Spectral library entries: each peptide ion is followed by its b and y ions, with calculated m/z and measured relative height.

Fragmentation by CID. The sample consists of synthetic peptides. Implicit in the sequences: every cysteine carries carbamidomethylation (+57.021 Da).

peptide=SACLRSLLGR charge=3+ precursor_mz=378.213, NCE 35
```text
487.782   100 y8²⁺
407.767   19 y7²⁺
159.076   9 b2
345.224   8 y3
523.300   7 y9²⁺
351.224   6 y6²⁺
394.708   5 b7²⁺
319.107   5 b3
294.650   4 b5²⁺
451.250   3 b8²⁺
545.341   3 y5
458.309   3 y4
232.140   2 y2
432.191   1 b4
588.292   1 b5
338.166   1 b6²⁺
173.116   1 y3²⁺
273.174   1 y5²⁺
675.324   1 b6
175.119   1 y1
229.658   1 y4²⁺
788.408   1 b7
701.442   1 y6
116.574   1 y2²⁺
814.526   1 y7
```

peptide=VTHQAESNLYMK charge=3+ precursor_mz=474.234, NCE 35
```text
441.217   100 y3
661.314   87 y11²⁺
755.376   81 y6
554.301   59 y4
333.664   59 b6²⁺
666.321   58 b6
466.241   49 b4
668.344   37 y5
378.191   36 y6²⁺
610.790   34 y10²⁺
490.743   31 b9²⁺
278.153   26 y2
434.201   25 b8²⁺
537.278   21 b5
338.182   19 b3
377.180   18 b7²⁺
201.123   17 b2
867.396   17 b8
277.654   17 y4²⁺
637.795   15 b11²⁺
147.113   12 y1
884.418   11 y7
334.675   10 y5²⁺
269.143   10 b5²⁺
753.353   10 b7
542.261   7 y9²⁺
233.624   2 b4²⁺
221.112   2 y3²⁺
980.480   2 b9
1083.514   2 y9
955.455   2 y8
1143.543   1 b10
478.231   1 y8²⁺
```

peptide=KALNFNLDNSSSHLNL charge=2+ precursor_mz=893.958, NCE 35
```text
828.410   100 b15²⁺
771.389   69 b14²⁺
714.847   47 b13²⁺
871.427   30 y8
916.489   25 b8
757.384   23 y7
1291.628   16 b12
986.454   14 y9
1213.581   14 y11
1099.538   10 y10
801.462   10 b7
1360.649   7 y12
1428.687   7 b13
1474.692   6 y13
496.288   6 y4
1030.532   6 b9
1204.596   6 b11
670.352   5 y6
1117.564   5 b10
583.320   5 y5
574.335   4 b5
688.378   4 b6
1658.813   3 y15
1587.776   3 y14
794.392   2 y14²⁺
313.223   1 b3
427.266   1 b4
359.229   1 y3
680.828   1 y12²⁺
1541.771   1 b14
737.850   1 y13²⁺
607.294   1 y11²⁺
646.318   1 b12²⁺
559.285   1 b10²⁺
436.217   1 y8²⁺
458.748   1 b8²⁺
```

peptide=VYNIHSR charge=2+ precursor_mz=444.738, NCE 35
```text
626.337   100 y5
395.204   48 y6²⁺
627.325   47 b5
399.210   44 y3
313.672   31 y5²⁺
314.166   31 b5²⁺
512.294   28 y4
377.182   23 b3
263.139   20 b2
262.151   17 y2
789.400   9 y6
490.266   7 b4
714.357   3 b6
175.119   3 y1
256.651   1 y4²⁺
```

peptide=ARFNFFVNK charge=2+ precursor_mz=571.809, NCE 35
```text
882.462   100 b7
783.394   52 b6
996.505   40 b8
261.156   34 y2
636.325   31 b5
507.293   23 y4
489.257   15 b4
360.224   12 y3
915.472   12 y7
536.290   10 y8²⁺
654.361   6 y5
228.146   5 b2
498.756   5 b8²⁺
768.404   4 y6
392.200   4 b6²⁺
458.240   4 y7²⁺
375.214   3 b3
245.132   2 b4²⁺
318.666   1 b5²⁺
254.150   1 y4²⁺
1071.573   1 y8
```

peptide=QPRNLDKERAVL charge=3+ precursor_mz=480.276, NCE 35
```text
358.227   100 y6²⁺
654.363   56 b11²⁺
587.351   48 y5
715.446   39 y6
458.309   33 y4
655.881   27 y11²⁺
724.374   19 b6
415.740   19 y7²⁺
226.119   7 b2
604.828   6 b10²⁺
609.347   5 b5
607.354   5 y10²⁺
830.473   5 y7
231.170   5 y2
569.310   4 b9²⁺
382.220   3 b3
529.304   3 y9²⁺
294.179   3 y5²⁺
491.259   3 b8²⁺
302.207   2 y3
248.635   2 b4²⁺
305.177   2 b5²⁺
496.263   1 b4
852.469   1 b7
981.511   1 b8
943.557   1 y8
```

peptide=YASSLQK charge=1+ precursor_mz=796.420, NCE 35
```text
562.320   100 y5
650.314   54 b6
475.287   41 y4
275.171   35 y2
633.357   32 y6
388.255   31 y3
522.256   31 b5
322.140   8 b3
409.172   5 b4
235.108   3 b2
```